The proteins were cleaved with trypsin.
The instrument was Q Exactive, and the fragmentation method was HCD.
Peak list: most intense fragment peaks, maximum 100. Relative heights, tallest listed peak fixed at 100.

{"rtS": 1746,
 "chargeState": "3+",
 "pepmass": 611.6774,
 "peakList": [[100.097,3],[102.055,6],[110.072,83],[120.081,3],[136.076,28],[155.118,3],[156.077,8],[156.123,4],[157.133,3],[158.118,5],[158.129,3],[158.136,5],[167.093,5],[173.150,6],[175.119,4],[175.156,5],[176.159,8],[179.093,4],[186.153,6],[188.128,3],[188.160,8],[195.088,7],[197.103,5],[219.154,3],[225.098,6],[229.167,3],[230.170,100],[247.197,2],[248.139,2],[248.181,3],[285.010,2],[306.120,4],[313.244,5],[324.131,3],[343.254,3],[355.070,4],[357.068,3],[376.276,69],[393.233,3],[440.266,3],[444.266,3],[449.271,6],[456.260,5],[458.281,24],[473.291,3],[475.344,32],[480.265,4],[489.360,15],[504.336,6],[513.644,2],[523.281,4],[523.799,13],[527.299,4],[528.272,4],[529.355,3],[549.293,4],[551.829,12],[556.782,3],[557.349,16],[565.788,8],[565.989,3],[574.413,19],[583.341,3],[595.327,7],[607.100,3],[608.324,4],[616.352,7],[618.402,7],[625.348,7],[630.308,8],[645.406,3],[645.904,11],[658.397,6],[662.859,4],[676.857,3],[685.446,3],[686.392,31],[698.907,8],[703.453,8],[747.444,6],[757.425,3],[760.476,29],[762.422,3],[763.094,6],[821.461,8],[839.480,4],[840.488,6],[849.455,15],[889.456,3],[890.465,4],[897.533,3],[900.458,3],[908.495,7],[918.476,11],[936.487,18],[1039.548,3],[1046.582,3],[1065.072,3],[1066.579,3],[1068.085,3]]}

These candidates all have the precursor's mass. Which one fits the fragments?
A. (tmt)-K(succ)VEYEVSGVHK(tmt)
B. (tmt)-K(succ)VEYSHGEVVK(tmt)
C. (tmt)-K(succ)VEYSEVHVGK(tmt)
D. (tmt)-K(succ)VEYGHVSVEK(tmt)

Choose B, (tmt)-K(succ)VEYSHGEVVK(tmt). Ion matches (b and y): 5 for A, 14 for B, 8 for C and 5 for D.

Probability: 90%
Fragment annotation:
y1: 376.276
y2: 475.344
y3: 574.413
y4: 703.453
y5: 760.476
y6: 897.533
y6 2+: 449.271
b1: 458.281
b2: 557.349
b3: 686.392
b4: 849.455
b5: 936.487
b7 2+: 565.788
b8 2+: 630.308
y4-H2O: 685.446
y6-H2O 2+: 440.266
b5-H2O: 918.476
b6-H2O 2+: 528.272
b7-H2O 2+: 556.782
a2: 529.355
a3: 658.397
a4: 821.461
a5: 908.495
internal HG-CO: 167.093
internal HG: 195.088
internal SH-CO: 197.103
internal SH: 225.098
internal HGE-H2O: 306.120
internal HGE: 324.131
Imm-E: 102.055
Imm-H: 110.072
Imm-Y: 136.076
tag ion: 230.170